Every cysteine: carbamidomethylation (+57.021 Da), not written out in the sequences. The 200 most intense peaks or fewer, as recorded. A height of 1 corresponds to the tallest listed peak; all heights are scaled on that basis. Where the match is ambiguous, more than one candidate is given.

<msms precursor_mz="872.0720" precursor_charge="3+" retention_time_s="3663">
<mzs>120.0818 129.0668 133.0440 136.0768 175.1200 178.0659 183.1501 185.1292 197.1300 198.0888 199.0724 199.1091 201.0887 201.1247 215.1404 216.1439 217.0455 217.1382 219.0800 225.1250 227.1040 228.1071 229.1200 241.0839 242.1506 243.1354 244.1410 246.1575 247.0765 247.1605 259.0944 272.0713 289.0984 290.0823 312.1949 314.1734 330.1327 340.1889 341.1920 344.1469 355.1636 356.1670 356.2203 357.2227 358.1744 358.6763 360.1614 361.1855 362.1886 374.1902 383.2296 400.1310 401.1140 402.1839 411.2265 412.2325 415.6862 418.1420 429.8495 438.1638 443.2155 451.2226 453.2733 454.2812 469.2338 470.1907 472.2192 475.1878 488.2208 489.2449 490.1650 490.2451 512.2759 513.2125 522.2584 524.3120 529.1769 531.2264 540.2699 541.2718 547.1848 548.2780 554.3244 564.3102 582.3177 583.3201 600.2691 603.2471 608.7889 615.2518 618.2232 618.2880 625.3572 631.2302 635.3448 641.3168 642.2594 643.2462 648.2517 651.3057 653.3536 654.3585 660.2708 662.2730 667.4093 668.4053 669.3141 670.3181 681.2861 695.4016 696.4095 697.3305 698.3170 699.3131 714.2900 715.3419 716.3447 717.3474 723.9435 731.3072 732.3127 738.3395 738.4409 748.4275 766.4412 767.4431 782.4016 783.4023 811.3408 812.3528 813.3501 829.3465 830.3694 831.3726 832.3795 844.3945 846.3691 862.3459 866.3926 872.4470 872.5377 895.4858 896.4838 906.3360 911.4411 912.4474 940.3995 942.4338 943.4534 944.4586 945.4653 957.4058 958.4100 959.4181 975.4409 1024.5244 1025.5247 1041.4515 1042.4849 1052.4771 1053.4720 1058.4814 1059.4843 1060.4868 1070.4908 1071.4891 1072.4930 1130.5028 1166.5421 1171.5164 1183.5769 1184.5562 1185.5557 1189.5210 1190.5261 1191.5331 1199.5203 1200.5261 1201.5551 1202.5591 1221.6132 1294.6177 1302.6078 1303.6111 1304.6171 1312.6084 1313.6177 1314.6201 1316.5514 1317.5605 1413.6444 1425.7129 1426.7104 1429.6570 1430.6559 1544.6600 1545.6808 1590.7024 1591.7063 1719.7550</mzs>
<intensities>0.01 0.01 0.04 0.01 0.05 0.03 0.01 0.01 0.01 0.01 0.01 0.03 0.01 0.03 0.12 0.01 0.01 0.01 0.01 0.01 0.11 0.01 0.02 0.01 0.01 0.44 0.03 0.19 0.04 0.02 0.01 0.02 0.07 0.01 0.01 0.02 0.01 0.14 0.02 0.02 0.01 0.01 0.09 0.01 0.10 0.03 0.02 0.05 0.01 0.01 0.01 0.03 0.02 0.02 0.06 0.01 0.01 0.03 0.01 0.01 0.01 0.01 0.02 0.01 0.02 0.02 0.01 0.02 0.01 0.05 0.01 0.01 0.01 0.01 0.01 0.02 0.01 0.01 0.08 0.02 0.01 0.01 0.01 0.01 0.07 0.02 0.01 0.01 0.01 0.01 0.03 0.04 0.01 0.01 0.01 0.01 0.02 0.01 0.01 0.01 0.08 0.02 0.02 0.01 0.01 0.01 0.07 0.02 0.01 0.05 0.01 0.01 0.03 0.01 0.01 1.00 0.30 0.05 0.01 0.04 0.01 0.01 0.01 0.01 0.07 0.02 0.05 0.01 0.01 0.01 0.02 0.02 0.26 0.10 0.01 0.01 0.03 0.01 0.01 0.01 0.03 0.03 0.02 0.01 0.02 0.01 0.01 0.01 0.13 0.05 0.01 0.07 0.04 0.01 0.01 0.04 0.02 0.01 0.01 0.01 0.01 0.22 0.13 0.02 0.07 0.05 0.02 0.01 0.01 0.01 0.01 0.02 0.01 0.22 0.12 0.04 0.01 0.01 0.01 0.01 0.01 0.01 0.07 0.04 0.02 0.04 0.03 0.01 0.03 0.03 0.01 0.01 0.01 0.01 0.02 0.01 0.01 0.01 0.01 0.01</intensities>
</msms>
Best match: IEIPELAEECQLMDLDPEQDAR
Certainty: very strong, 99%
Modifications: only the fixed ones
Elemental formula: C109H176N28O42S2
Calculated mass: 2613.1938 Da
Mass error: +0.1 ppm
Intensity explained: 81%
Cleavages seen: 20 of 21
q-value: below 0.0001
Fragment ions:
- 175.1200: y1
- 246.1575: y2
- 361.1855: y3
- 489.2449: y4
- 618.2880: y5
- 715.3419: y6
- 358.1744: y6^2+
- 830.3694: y7
- 415.6862: y7^2+
- 943.4534: y8
- 1058.4814: y9
- 1189.5210: y10
- 1302.6078: y11
- 1430.6559: y12
- 1590.7024: y13
- 1719.7550: y14
- 243.1354: b2
- 356.2203: b3
- 453.2733: b4
- 582.3177: b5
- 695.4016: b6
- 766.4412: b7
- 895.4858: b8
- 1024.5244: b9
- 1184.5562: b10
- 1312.6084: b11
- 1425.7129: b12
- 472.2192: y4-NH3
- 697.3305: y6-H2O
- 698.3170: y6-NH3
- 813.3501: y7-NH3
- 1041.4515: y9-NH3
- 1171.5164: y10-H2O
- 1413.6444: y12-NH3
- 225.1250: b2-H2O
- 564.3102: b5-H2O
- 748.4275: b7-H2O
- 1166.5421: b10-H2O
- 1294.6177: b11-H2O
- 215.1404: a2
- 554.3244: a5
- 667.4093: a6
- 738.4409: a7
- 185.1292: int LA
- 199.1091: int PE-CO
- 201.0887: int AE
- 201.1247: int DL-CO
- 219.0800: int MD-CO
- 227.1040: int PE
- 229.1200: int DL
- 241.0839: int EE-H2O
- 242.1506: int QL
- 247.0765: int MD
- 259.0944: int EE
- 272.0713: int EC-H2O
- 289.0984: int CQ
- 290.0823: int EC
- 314.1734: int ELA
- 330.1327: int AEE
- 340.1889: int EIP
- 344.1469: int DLD
- 355.1636: int PEQ
- 360.1614: int LMD
- 400.1310: int ECQ-H2O
- 402.1839: int CQL
- 411.2265: int PELA
- 418.1420: int ECQ
- 443.2155: int ELAE
- 469.2338: int EIPE
- 470.1907: int DPEQ
- 475.1878: int MDLD
- 488.2208: int QLMD
- 490.1650: int AEEC
- 531.2264: int ECQL
- 540.2699: int PELAE
- 547.1848: int EECQ
- 669.3141: int PELAEE
- 133.0440: imm. C(cam)
- 216.1439: a2 13C
- 228.1071: int PE 13C
- 244.1410: b2 13C
- 247.1605: y2 13C
- 341.1920: int EIP 13C
- 356.1670: int PEQ 13C
- 357.2227: b3 13C
- 358.6763: y6^2+ 13C
- 362.1886: y3 13C
- 412.2325: int PELA 13C
- 454.2812: b4 13C
- 490.2451: y4 13C
- 541.2718: int PELAE 13C
- 583.3201: b5 13C
- 670.3181: int PELAEE 13C
- 696.4095: b6 13C
- 716.3447: y6 13C
- 717.3474: y6 13C2
- 767.4431: b7 13C
- 831.3726: y7 13C
- 832.3795: y7 13C2
- 896.4838: b8 13C
- 944.4586: y8 13C
- 945.4653: y8 13C2
- 1025.5247: b9 13C
- 1059.4843: y9 13C
- 1060.4868: y9 13C2
- 1185.5557: b10 13C
- 1190.5261: y10 13C
- 1191.5331: y10 13C2
- 1303.6111: y11 13C
- 1304.6171: y11 13C2
- 1313.6177: b11 13C
- 1314.6201: b11 13C2
- 1426.7104: b12 13C
- 1591.7063: y13 13C

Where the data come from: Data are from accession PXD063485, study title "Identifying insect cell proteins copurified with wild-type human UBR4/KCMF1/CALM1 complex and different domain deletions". Sample origin: Trichoplusia ni. Conditions of this sample: strain: High Five cells; material: purified recombinant human UBR4/KCMF1/CALM1 complex with copurified insect proteins; extract: HisTrap affinity and size-exclusion purification. Protein digestion was performed with trypsin. Which instrument and fragmentation? Orbitrap Exploris 480 and HCD.